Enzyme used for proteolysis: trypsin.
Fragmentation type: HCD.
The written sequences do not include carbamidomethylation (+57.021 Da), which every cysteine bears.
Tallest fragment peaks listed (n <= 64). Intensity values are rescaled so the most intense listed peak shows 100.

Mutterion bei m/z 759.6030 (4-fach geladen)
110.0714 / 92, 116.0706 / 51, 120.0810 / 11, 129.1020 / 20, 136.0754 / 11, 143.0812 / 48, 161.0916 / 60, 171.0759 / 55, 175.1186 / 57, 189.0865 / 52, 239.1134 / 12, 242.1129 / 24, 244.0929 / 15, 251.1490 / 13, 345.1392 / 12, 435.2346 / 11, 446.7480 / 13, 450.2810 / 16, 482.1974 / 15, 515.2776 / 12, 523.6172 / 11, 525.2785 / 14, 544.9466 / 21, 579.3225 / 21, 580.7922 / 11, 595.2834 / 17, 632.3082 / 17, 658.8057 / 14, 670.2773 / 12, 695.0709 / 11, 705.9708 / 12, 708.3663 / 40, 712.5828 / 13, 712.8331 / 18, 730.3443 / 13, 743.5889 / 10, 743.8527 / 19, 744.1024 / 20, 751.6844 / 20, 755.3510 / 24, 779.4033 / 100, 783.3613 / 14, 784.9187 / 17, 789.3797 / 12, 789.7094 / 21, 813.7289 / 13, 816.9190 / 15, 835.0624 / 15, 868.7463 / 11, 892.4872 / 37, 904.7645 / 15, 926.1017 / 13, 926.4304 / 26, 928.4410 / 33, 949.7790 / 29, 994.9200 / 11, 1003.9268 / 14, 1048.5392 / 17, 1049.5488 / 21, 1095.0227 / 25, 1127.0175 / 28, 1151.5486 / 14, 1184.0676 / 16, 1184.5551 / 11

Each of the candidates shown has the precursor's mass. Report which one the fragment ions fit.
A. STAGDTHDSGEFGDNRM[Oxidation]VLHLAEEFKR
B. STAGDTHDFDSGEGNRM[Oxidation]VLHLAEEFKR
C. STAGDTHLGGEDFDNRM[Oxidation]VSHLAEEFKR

C; STAGDTHLGGEDFDNRM[Oxidation]VSHLAEEFKR. The b and y ion matches total 16 for A, 16 for B and 22 for C.

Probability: 0.99
Ions assigned: 110.07 -> imm(H) | 120.08 -> imm(F) | 161.09 -> a(2) | 171.08 -> b(2)-H2O | 175.12 -> y(1) | 189.09 -> b(2) | 239.11 -> int. TH | 242.11 -> b(3)-H2O | 244.09 -> int. AGD | 251.15 -> int. HL | 345.14 -> int. TAGD | 446.75 -> y(7)++ | 450.28 -> y(3) | 515.28 -> y(8)++ | 544.95 -> y(13)+++ | 579.32 -> y(4) | 632.31 -> y(15)+++ | 670.28 -> b(7) | 708.37 -> y(5) | 712.58 -> y(25)++++ | 712.83 -> y(25)++++ M+1 | 751.68 -> y(19)+++ | 755.35 -> precursor-NH3++++ | 779.40 -> y(6) | 783.36 -> b(8) | 784.92 -> y(13)-CH4SO++ | 789.38 -> y(20)+++ | 789.71 -> y(20)+++ M+1 | 816.92 -> y(13)++ | 835.06 -> y(21)+++ | 868.75 -> y(22)+++ | 892.49 -> y(7) | 926.10 -> y(24)+++ | 926.43 -> y(24)+++ M+1 | 949.78 -> y(25)+++ | 994.92 -> b(19)-H2O++ | 1003.93 -> b(19)++ | 1095.02 -> y(19)-CH4SO++ | 1127.02 -> y(19)++